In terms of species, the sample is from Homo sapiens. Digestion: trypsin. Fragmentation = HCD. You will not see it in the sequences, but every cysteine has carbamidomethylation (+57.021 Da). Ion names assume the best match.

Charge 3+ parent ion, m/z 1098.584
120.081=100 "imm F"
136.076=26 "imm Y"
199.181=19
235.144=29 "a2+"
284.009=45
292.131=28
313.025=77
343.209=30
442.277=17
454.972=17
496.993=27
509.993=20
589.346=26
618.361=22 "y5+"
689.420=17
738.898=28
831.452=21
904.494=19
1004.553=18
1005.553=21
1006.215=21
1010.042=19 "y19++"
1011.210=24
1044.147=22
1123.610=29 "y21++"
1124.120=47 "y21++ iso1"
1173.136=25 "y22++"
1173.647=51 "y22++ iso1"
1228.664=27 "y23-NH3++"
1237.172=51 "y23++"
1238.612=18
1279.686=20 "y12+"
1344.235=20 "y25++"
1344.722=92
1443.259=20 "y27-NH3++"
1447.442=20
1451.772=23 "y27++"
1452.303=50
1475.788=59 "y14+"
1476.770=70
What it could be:
1) VYQSQTIQVNLMLNGKPVISAFAGDKDVTR selected as M+1 - 0.90
Modifications: none
Monoisotopic mass: 3291.7285 Da
Source protein: Cerebellin-4 (CBLN4, Q9NTU7)
Residues: 129-158
Residues the ladder does not order: V1-Q3, S4-Q5, T6-I7, N10-L11, M12-K16, P17-V18, I19-D25, K26-R30